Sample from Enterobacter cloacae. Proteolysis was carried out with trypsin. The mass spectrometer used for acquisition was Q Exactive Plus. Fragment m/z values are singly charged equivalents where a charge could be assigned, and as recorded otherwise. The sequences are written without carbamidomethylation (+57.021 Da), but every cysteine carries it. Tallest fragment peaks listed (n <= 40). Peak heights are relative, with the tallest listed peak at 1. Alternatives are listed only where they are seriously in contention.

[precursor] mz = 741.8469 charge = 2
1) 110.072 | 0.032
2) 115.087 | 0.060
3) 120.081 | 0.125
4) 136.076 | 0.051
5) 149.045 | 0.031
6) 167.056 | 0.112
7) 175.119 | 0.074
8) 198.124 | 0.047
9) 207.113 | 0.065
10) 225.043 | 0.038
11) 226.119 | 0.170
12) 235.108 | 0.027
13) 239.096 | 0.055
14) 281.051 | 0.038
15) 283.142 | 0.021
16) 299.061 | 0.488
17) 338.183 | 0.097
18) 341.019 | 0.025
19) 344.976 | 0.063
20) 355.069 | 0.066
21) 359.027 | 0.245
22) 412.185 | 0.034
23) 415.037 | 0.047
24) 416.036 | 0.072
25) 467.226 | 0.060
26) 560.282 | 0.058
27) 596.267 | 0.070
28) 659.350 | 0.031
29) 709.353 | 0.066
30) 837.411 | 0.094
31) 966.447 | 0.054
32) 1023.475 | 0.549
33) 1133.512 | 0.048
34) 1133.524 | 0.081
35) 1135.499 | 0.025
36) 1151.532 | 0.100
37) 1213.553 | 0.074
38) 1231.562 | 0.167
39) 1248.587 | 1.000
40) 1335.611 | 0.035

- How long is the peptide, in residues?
  Residues: 12.

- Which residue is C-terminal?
  R = arginine.

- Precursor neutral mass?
  Computed: 1481.679 Da. Method: (m/z − 1.00728) × 2.

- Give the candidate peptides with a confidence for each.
  FSPQGEQLEEYR
P(correct): 0.99

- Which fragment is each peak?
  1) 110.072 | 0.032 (unknown)
2) 115.087 | 0.060 (unknown)
3) 120.081 | 0.125 (immonium F)
4) 136.076 | 0.051 (immonium Y)
5) 149.045 | 0.031 (unknown)
6) 167.056 | 0.112 (unknown)
7) 175.119 | 0.074 (y1)
8) 198.124 | 0.047 (internal-PQ-CO)
9) 207.113 | 0.065 (a2)
10) 225.043 | 0.038 (unknown)
11) 226.119 | 0.170 (internal-PQ)
12) 235.108 | 0.027 (b2)
13) 239.096 | 0.055 (unknown)
14) 281.051 | 0.038 (unknown)
15) 283.142 | 0.021 (internal-PQG)
16) 299.061 | 0.488 (unknown)
17) 338.183 | 0.097 (y2)
18) 341.019 | 0.025 (unknown)
19) 344.976 | 0.063 (unknown)
20) 355.069 | 0.066 (unknown)
21) 359.027 | 0.245 (unknown)
22) 412.185 | 0.034 (internal-PQGE)
23) 415.037 | 0.047 (unknown)
24) 416.036 | 0.072 (unknown)
25) 467.226 | 0.060 (y3)
26) 560.282 | 0.058 (unknown)
27) 596.267 | 0.070 (y4)
28) 659.350 | 0.031 (unknown)
29) 709.353 | 0.066 (y5)
30) 837.411 | 0.094 (y6)
31) 966.447 | 0.054 (y7)
32) 1023.475 | 0.549 (y8)
33) 1133.512 | 0.048 (unknown)
34) 1133.524 | 0.081 (y9-H2O)
35) 1135.499 | 0.025 (unknown)
36) 1151.532 | 0.100 (y9)
37) 1213.553 | 0.074 (unknown)
38) 1231.562 | 0.167 (y10-NH3)
39) 1248.587 | 1.000 (y10)
40) 1335.611 | 0.035 (y11)